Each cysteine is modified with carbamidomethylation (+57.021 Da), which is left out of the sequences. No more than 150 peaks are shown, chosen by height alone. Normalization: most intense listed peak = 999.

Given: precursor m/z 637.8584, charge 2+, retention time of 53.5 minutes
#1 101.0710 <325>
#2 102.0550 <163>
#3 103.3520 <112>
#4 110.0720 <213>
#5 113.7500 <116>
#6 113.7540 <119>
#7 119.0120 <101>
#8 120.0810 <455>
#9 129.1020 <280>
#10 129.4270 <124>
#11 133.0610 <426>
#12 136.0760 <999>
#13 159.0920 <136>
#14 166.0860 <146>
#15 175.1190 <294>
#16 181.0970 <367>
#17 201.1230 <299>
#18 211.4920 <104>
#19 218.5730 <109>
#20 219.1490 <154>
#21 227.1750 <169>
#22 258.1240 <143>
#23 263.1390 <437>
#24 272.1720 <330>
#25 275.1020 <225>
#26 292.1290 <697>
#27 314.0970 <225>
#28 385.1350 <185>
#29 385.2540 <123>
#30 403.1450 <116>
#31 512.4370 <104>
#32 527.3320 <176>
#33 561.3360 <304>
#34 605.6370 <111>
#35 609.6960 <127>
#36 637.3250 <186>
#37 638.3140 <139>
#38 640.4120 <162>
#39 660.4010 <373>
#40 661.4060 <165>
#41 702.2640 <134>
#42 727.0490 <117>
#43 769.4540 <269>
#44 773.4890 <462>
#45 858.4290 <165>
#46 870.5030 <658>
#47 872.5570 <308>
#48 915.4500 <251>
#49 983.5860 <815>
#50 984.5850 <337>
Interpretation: YQLTELAALPR
Confidence: 99%
Formula: C58H95N15O17
Calculated mass: 1273.7030 Da
Precursor error: -0.6 ppm
Bond coverage: 8 of 10
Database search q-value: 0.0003
Protein match: ERCC4 domain-containing protein (Rv2529, P95024)
Position in protein: 335-345
Neutral mass: 1273.702 Da
Assigned peaks: 175.1190 y1 +R | 272.1720 y2 +P | 385.2540 y3 +L | 527.3320 y5 +AA | 640.4120 y6 +L | 769.4540 y7 +E | 870.5030 y8 +T | 983.5860 y9 +L | 292.1290 b2 +YQ | 275.1020 b2-NH3 | 101.0710 Q immonium | 102.0550 E immonium | 136.0760 Y immonium | 984.5850 y9 isotope

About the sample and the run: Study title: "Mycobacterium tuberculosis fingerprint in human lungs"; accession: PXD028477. Organisms in this study: Homo sapiens and Mycobacterium tuberculosis H37Rv. Sample details: material: exhaled breath condensate; extract: total protein, trypsin digest. Peptides were generated by digestion with trypsin. Acquisition instrument: Q Exactive HF-X.